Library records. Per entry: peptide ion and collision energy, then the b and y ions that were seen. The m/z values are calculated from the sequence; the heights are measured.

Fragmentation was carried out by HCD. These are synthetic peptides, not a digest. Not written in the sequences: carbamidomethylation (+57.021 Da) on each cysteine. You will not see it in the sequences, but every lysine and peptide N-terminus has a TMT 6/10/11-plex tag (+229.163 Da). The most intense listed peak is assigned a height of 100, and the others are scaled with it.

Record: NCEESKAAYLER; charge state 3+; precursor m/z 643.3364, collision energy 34
x=175.12 y=100 y(1) | x=304.16 y=5 y(2) | x=344.21 y=13 b(1) | x=417.25 y=4 y(3) | x=504.24 y=6 b(2)
x=540.32 y=5 y(7)++ | x=580.31 y=6 y(4) | x=583.84 y=34 y(8)++ | x=603.81 y=22 b(6)++ | x=633.29 y=13 b(3)
x=639.33 y=32 b(7)++ | x=648.36 y=28 y(9)++ | x=651.35 y=7 y(5) | x=674.85 y=63 b(8)++ | x=712.88 y=7 y(10)++
x=722.38 y=8 y(6) | x=756.38 y=53 b(9)++ | x=762.33 y=15 b(4) | x=792.90 y=16 y(11)++ | x=812.92 y=26 b(10)++
x=877.45 y=67 b(11)++

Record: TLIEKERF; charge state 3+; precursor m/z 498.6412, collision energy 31
x=166.09 y=14 y(1) | x=322.19 y=26 y(2) | x=331.22 y=19 b(1) | x=404.75 y=32 y(4)++ | x=444.30 y=43 b(2)
x=451.23 y=3 y(3) | x=522.35 y=50 b(5)++ | x=525.81 y=11 y(6)++ | x=557.39 y=24 b(3) | x=582.35 y=20 y(7)++
x=586.87 y=100 b(6)++ | x=686.43 y=24 b(4)

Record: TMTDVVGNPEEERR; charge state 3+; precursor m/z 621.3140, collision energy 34
x=166.11 y=44 y(2)++ | x=175.12 y=27 y(1) | x=230.63 y=13 y(3)++ | x=295.16 y=12 y(4)++ | x=331.22 y=16 y(2)
x=408.20 y=34 y(6)++ | x=460.26 y=3 y(3) | x=462.26 y=8 b(2) | x=465.23 y=5 y(7)++ | x=493.74 y=12 y(8)++
x=543.27 y=9 y(9)++ | x=563.31 y=7 b(3) | x=589.31 y=6 y(4) | x=592.80 y=63 y(10)++ | x=650.32 y=4 y(11)++
x=678.33 y=100 b(4) | x=700.84 y=4 y(12)++ | x=718.35 y=3 y(5) | x=766.36 y=8 y(13)++ | x=777.40 y=58 b(5)
x=815.40 y=17 y(6) | x=844.41 y=12 b(13)++ | x=876.47 y=13 b(6) | x=929.44 y=3 y(7) | x=933.49 y=17 b(7)
x=986.47 y=9 y(8) | x=1047.53 y=17 b(8) | x=1085.53 y=1 y(9) | x=1273.63 y=1 b(10) | x=1402.67 y=1 b(11)
x=1531.72 y=4 y(13)

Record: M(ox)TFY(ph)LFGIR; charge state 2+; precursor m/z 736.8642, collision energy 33
x=175.12 y=100 y(1) | x=288.20 y=22 y(2) | x=345.22 y=39 y(3) | x=377.21 y=31 b(1) | x=478.25 y=6 b(2)
x=492.29 y=13 y(4) | x=605.38 y=7 y(5) | x=625.32 y=5 b(3) | x=848.41 y=6 y(6) | x=868.35 y=10 b(4)
x=981.44 y=12 b(5) | x=995.48 y=33 y(7) | x=1096.52 y=32 y(8) | x=1128.50 y=11 b(6) | x=1185.53 y=13 b(7)
x=1298.61 y=8 b(8)

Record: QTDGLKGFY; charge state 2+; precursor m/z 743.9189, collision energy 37
x=358.23 y=13 b(1) | x=459.28 y=4 b(2) | x=551.34 y=7 b(6)++ | x=574.30 y=31 b(3) | x=579.85 y=6 b(7)++
x=631.32 y=7 b(4) | x=653.38 y=5 b(8)++ | x=743.43 y=12 y(4) | x=744.41 y=100 b(5) | x=856.51 y=2 y(5)
x=913.53 y=27 y(6) | x=1028.56 y=6 y(7) | x=1129.61 y=9 y(8)

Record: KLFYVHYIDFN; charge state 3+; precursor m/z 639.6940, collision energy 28
x=133.06 y=14 y(1) | x=280.13 y=16 y(2) | x=395.16 y=5 y(3) | x=424.29 y=3 b(3)++ | x=505.83 y=5 b(4)++
x=508.24 y=3 y(4) | x=555.36 y=38 b(5)++ | x=623.89 y=100 b(6)++ | x=671.30 y=3 y(5) | x=705.42 y=46 b(7)++
x=761.96 y=19 b(8)++ | x=819.48 y=43 b(9)++ | x=893.01 y=5 b(10)++ | x=1109.71 y=5 b(5)

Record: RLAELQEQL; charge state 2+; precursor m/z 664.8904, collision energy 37
x=132.10 y=14 y(1) | x=260.16 y=11 y(2) | x=350.22 y=58 b(4)++ | x=386.27 y=16 b(1) | x=389.20 y=2 y(3)
x=406.76 y=22 b(5)++ | x=470.79 y=98 b(6)++ | x=499.36 y=3 b(2) | x=535.31 y=100 b(7)++ | x=570.39 y=8 b(3)
x=599.34 y=47 b(8)++ | x=699.44 y=37 b(4) | x=812.52 y=19 b(5) | x=940.58 y=21 b(6) | x=1069.62 y=19 b(7)
x=1197.68 y=2 b(8)

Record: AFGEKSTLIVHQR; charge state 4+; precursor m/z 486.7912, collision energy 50
x=175.12 y=100 y(1) | x=220.62 y=30 y(3)++ | x=270.16 y=3 y(4)++ | x=301.21 y=90 b(1) | x=303.18 y=54 y(2)
x=440.24 y=72 y(3) | x=448.28 y=61 b(2) | x=496.30 y=51 b(5)++ | x=505.30 y=78 b(3) | x=539.30 y=66 y(4)
x=539.82 y=36 b(6)++ | x=590.34 y=20 b(7)++ | x=634.34 y=42 b(4) | x=646.88 y=2 b(8)++ | x=652.39 y=31 y(5)
x=765.47 y=5 y(6) | x=821.49 y=3 b(11)++ | x=866.52 y=2 y(7) | x=953.55 y=2 y(8) | x=991.60 y=1 b(5)

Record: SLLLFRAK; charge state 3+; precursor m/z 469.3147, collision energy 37
x=302.21 y=3 y(3)++ | x=317.20 y=17 b(1) | x=375.74 y=8 y(4)++ | x=376.28 y=36 y(1) | x=430.29 y=56 b(2)
x=432.29 y=5 y(5)++ | x=447.31 y=79 y(2) | x=480.32 y=20 b(6)++ | x=488.83 y=7 y(6)++ | x=515.83 y=4 b(7)++
x=543.37 y=100 b(3) | x=545.37 y=16 y(7)++ | x=656.45 y=62 b(4) | x=750.48 y=3 y(4) | x=803.52 y=12 b(5)
x=863.57 y=4 y(5) | x=959.62 y=4 b(6) | x=976.65 y=3 y(6)

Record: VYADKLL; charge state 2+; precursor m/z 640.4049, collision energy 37
x=132.10 y=2 y(1) | x=329.24 y=92 b(1) | x=492.30 y=37 b(2) | x=518.32 y=45 b(5)++ | x=563.34 y=26 b(3)
x=574.86 y=47 b(6)++ | x=602.44 y=100 y(3) | x=678.37 y=93 b(4) | x=717.47 y=16 y(4) | x=788.51 y=31 y(5)
x=951.57 y=73 y(6)